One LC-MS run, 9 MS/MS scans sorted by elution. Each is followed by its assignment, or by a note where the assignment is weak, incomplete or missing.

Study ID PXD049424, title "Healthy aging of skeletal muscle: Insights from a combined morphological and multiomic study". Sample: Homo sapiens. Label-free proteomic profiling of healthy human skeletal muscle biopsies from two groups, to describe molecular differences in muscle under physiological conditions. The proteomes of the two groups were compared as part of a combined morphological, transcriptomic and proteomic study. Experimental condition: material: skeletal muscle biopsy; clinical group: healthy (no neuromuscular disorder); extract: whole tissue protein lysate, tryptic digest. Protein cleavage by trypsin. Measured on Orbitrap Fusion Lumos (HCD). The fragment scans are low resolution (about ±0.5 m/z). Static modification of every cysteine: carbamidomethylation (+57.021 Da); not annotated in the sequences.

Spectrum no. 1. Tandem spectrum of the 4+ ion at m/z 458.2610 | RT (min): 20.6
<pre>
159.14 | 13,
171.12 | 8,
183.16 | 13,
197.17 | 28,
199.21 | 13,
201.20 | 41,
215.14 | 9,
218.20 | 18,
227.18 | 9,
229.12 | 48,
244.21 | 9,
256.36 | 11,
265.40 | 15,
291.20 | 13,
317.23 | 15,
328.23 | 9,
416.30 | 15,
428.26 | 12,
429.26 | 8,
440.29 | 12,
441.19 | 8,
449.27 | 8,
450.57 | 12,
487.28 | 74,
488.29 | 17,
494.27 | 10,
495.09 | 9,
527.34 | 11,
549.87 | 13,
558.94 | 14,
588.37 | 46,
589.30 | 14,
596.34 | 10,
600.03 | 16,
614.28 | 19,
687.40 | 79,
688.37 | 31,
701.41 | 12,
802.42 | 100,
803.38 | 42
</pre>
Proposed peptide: KPDSVSVETGKDAVVVAK picked at isotope +1
Certainty: 90%
Modifications: none; Explained intensity: 30%; Cleavages seen: 11 of 17; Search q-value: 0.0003
Matched peaks:
- 218.20: y2
- 317.23: y3
- 159.14: y3^2
- 416.30: y4
- 701.41: y7
- 494.27: y10^2
- 558.94: y11^2
- 802.42: y16^2
- 171.12: b3^2
- 428.26: b4
- 527.34: b5
- 614.28: b6
- 596.34: b6-18

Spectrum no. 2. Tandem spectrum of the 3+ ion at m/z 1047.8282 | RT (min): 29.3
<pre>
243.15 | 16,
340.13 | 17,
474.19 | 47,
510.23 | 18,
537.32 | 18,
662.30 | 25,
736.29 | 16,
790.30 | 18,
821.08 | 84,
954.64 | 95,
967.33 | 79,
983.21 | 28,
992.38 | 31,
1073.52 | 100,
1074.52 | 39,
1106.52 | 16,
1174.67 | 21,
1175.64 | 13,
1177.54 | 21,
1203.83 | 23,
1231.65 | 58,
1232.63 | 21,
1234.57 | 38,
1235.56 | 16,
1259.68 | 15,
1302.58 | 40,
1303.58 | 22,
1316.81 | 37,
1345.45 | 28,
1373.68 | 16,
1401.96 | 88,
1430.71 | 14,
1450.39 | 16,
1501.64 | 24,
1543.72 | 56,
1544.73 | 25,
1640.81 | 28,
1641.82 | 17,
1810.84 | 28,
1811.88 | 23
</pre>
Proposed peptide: GGAGPP(+15.99)GPEGGKGAAGPP(+15.99)GPP(+15.99)GAAGTP(+15.99)GLQGMP(+15.99)GER
Certainty: 75%
Also possible: anything else (confidence 25%)
Matched peaks:
- 474.19: y4
- 662.30: y6
- 790.30: y7
- 1073.52: y10
- 537.32: y10^2
- 1174.67: y11
- 1231.65: y12
- 1302.58: y13
- 1373.68: y14
- 1430.71: y15
- 1543.72: y16
- 1640.81: y17
- 821.08: y17^2
- 1810.84: y19
- 954.64: y20^2
- 983.21: y21^2
- 1203.83: y27^2
- 1316.81: y29^2
- 1345.45: y30^2
- 1401.96: y31^2
- 1450.39: y32^2
- 967.33: y32^3
- 243.15: b4
- 340.13: b5
- 510.23: b7
- 736.29: b9
- 1106.52: b14
- 1177.54: b15
- 1234.57: b16
- 1501.64: b19
- 1074.52: y10 M+1
- 1175.64: y11 M+1
- 1232.63: y12 M+1
- 1235.56: b16 M+1
- 1303.58: y13 M+1
- 1544.73: y16 M+1
- 1641.82: y17 M+1
- 1811.88: y19 M+1

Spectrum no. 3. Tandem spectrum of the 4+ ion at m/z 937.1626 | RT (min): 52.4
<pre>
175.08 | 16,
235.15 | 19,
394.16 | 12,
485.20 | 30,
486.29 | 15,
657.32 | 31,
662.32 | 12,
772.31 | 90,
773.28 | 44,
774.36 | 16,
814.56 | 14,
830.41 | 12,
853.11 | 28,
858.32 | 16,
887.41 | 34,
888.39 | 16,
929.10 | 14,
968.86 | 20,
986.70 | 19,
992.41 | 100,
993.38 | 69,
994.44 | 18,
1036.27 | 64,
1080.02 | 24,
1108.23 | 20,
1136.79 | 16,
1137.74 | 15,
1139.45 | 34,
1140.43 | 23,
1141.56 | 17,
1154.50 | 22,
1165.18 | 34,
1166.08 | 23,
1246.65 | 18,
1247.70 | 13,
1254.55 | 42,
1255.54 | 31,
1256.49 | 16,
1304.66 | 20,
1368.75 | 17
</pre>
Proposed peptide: no confident match

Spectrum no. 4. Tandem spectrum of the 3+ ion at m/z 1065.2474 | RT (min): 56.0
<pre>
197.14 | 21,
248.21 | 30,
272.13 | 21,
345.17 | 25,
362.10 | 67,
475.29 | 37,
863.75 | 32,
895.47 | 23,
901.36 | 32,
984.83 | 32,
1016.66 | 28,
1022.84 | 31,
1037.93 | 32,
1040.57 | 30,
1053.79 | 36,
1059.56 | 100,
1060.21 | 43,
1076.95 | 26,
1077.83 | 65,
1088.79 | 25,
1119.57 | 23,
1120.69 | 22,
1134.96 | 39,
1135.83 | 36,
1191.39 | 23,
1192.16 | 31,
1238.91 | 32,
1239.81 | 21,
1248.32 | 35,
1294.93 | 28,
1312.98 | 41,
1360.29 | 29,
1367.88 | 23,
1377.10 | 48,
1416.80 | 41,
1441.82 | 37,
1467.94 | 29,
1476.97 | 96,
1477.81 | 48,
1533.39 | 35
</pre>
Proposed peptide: KIAEQELLDASERVQ(+0.98)LLHTQNTSLINTK
Certainty: 55%
Also possible: KIAEQELLDASERVQLLHTQN(+0.98)TSLINTK (confidence 10%); KIAEQELLDASERVQLLHTQ(+0.98)NTSLINTK (confidence 5%); KIAEQELLDASERVQLLHTQNTSLINTK picked at isotope +1 (confidence 5%); anything else (confidence 25%)
Matched peaks for the leading candidate:
- 248.21: y2
- 362.10: y3
- 475.29: y4
- 1119.57: y10
- 1077.83: y19^2
- 1134.96: y20^2
- 1191.39: y21^2
- 1248.32: y22^2
- 1312.98: y23^2
- 1377.10: y24^2
- 1476.97: y26^2
- 984.83: y26^3
- 1533.39: y27^2
- 1022.84: y27^3
- 1040.57: b9
- 1037.93: b18^2
- 1088.79: b19^2
- 1360.29: b24^2
- 1416.80: b25^2
- 345.17: y3-17
- 1367.88: y24-18^2
- 1467.94: y26-18^2
- 1294.93: b23-18^2
- 1016.66: b27^3 or y27-18^3
- 1059.56: prec-18^3

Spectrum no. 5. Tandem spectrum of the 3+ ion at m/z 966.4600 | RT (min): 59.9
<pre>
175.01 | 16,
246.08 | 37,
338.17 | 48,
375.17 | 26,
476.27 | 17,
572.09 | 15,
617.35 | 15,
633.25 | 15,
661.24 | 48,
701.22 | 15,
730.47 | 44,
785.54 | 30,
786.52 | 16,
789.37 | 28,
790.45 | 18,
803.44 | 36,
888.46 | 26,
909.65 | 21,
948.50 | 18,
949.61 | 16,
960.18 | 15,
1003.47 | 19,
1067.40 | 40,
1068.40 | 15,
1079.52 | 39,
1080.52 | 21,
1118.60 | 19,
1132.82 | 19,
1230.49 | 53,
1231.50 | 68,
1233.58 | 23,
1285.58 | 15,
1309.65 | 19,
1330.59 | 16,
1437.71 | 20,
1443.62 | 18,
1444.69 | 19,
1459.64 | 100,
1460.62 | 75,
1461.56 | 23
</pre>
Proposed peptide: KLEFDGLYITEQPEDDDVKGQWDR picked at isotope +1
Certainty: 90%
Modifications: none; Explained intensity: 61%; Cleavages seen: 12 of 23
Matched peaks:
- 175.01: y1
- 476.27: y3
- 661.24: y5
- 789.37: y6
- 888.46: y7
- 1003.47: y8
- 1233.58: y10
- 617.35: y10^2
- 1459.64: y12
- 730.47: y12^2
- 909.65: y15^2
- 1132.82: y19^2
- 633.25: b5
- 803.44: b7
- 1079.52: b9
- 1309.65: b11
- 1437.71: b12
- 948.50: b8-18
- 785.54: y13-18^2 or b7-18
- 1118.60: y9 or b19^2
- 960.18: prec-18^3
- 790.45: y6 M+1
- 1080.52: b9 M+1
- 1460.62: y12 M+1

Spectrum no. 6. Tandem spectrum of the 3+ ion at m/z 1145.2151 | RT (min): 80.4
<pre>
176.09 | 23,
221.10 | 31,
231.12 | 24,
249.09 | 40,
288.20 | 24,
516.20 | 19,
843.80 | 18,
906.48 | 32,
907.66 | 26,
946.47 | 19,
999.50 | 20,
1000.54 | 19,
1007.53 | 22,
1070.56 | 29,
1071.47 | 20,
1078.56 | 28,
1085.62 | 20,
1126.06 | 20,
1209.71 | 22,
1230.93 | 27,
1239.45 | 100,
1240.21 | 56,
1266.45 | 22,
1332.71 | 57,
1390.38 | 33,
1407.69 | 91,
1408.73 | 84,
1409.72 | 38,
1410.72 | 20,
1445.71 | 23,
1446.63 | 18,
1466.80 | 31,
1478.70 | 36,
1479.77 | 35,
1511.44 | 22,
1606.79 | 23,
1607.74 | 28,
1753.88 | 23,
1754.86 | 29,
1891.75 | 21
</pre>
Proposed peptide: FTYDQDGEPIQTFHFQ(+0.98)APTMATYQVVELR
Certainty: 55%
Also possible: FTYDQDGEPIQTFHFQAPTMATYQVVELR picked at isotope +1 (confidence 25%); anything else (confidence 20%)
Matched peaks for the leading candidate:
- 288.20: y2
- 516.20: y4
- 906.48: y7
- 1007.53: y8
- 1078.56: y9
- 1209.71: y10
- 1407.69: y12
- 1478.70: y13
- 1607.74: y14
- 1754.86: y15
- 946.47: y16^2
- 1070.56: y18^2
- 1239.45: y21^2
- 1332.71: y23^2
- 1390.38: y24^2
- 1511.44: y26^2
- 249.09: b2
- 231.12: b2-18
- 221.10: a2
- 1266.45: a11
- 1408.73: y12 M+1
- 1479.77: y13 M+1

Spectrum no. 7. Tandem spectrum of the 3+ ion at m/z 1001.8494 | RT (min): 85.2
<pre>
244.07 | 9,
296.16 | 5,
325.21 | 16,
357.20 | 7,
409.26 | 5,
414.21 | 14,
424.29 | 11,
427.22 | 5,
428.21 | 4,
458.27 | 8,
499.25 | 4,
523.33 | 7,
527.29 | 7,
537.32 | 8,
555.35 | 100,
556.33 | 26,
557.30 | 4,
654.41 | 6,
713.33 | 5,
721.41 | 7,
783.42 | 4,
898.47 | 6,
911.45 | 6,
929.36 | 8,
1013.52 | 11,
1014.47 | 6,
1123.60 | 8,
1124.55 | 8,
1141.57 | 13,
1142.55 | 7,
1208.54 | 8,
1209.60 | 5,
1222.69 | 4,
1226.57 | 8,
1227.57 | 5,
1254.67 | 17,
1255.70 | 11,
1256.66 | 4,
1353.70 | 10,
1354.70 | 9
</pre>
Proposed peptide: AVNEIGESEPSLPLN(+0.98)VVIQDDEVPPTIK
Certainty: 75%
Also possible: AVNEIGESEPSLPLNVVIQDDEVPPTIK picked at isotope +1 (confidence 15%)
Matched peaks for the leading candidate:
- 458.27: y4
- 555.35: y5
- 654.41: y6
- 783.42: y7
- 898.47: y8
- 1013.52: y9
- 1141.57: y10
- 1254.67: y11
- 1353.70: y12
- 414.21: b4
- 527.29: b5
- 713.33: b7
- 357.20: b7^2
- 929.36: b9
- 1226.57: b12
- 537.32: y5-18
- 1123.60: y10-18
- 1124.55: y10-17
- 911.45: b9-18
- 1208.54: b12-18
- 499.25: a5
- 1014.47: y9 M+1
- 1142.55: y10 M+1
- 1227.57: b12 M+1
- 1255.70: y11 M+1
- 1354.70: y12 M+1

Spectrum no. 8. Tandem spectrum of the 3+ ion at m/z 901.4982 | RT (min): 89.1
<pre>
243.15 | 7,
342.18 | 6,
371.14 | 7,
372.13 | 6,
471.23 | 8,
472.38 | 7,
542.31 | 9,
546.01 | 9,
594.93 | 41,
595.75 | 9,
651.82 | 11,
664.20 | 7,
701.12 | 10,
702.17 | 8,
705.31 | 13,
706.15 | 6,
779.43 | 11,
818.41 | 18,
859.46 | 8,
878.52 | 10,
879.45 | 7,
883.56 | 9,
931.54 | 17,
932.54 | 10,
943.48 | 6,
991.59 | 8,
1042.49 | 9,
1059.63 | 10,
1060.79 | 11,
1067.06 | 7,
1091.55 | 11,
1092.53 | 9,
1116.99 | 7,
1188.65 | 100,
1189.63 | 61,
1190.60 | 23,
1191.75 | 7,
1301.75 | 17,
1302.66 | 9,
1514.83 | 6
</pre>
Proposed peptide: KDQVAYLIQQNVIPPFCNLLTVK picked at isotope +1
Certainty: 85%
Also possible: anything else (confidence 15%)
Modifications: only the fixed ones; Explained intensity: 58%; Cleavages seen: 9 of 22
Matched peaks:
- 1091.55: y9
- 1188.65: y10
- 1514.83: y13
- 471.23: b4
- 542.31: b5
- 705.31: b6
- 818.41: b7
- 931.54: b8
- 1059.63: b9
- 1042.49: b9-17
- 651.82: b11^2 or y11^2
- 701.12: y12^2 or b12^2
- 1301.75: y11 or b11
- 706.15: b6 M+1
- 932.54: b8 M+1
- 1092.53: y9 M+1
- 1189.63: y10 M+1

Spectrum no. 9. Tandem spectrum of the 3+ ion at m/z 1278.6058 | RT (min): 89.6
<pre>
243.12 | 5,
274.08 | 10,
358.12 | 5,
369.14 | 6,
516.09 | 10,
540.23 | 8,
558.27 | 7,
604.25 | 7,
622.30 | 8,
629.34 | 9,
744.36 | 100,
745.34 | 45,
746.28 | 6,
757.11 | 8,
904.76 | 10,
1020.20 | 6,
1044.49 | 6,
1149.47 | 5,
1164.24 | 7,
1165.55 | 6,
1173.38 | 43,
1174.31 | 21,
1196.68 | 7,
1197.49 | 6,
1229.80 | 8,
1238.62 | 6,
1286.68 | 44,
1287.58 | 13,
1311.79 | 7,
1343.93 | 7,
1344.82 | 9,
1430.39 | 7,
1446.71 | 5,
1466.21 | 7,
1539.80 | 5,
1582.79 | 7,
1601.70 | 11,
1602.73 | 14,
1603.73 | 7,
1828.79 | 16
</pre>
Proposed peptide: EIEDAAQFATADPEPPLEELGYHIYSSDPPFEVR picked at isotope +1
Certainty: 35%
Also possible: anything else (confidence 65%)
Matched peaks:
- 274.08: y2
- 744.36: y6
- 1196.68: y10
- 1446.71: y12
- 1173.38: y20^2
- 1343.93: y23^2
- 1602.73: y28^2
- 243.12: b2
- 558.27: b5
- 629.34: b6
- 757.11: b7
- 1164.24: y20-18^2
- 540.23: b5-18
- 745.34: y6 M+1
- 1197.49: y10 M+1